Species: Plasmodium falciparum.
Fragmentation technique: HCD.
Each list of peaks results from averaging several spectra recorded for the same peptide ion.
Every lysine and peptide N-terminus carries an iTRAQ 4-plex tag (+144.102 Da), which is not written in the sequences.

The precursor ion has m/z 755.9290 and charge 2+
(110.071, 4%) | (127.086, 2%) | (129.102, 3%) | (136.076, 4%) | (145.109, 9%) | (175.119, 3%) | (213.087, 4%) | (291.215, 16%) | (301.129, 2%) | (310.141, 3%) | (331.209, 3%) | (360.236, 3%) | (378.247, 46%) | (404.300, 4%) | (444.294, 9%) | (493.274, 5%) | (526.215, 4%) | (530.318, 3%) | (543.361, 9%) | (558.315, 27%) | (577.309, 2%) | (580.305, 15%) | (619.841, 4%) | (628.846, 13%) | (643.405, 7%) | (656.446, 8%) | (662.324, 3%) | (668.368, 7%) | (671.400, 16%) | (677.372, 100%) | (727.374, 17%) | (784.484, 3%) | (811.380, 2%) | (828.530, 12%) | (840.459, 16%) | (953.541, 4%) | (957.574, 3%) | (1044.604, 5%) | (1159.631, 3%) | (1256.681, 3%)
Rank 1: IWNIIFSDSK
Conf.: 99%
Modifications: only the fixed ones
Elemental formula: C66[13C]6H111N15[15N]2O18
Bond coverage: 7 of 9
Explained peaks: {"whole tag": 145.109, "y1": 291.215, "WN internal": 301.129, "y2-H2O": 360.236, "y2": 378.247, "y3": 493.274, "a3": 530.318, "b3": 558.315, "y4": 580.305, "a4": 643.405, "b4": 671.400, "y5": 727.374, "b5": 784.484, "y6": 840.459, "y7": 953.541}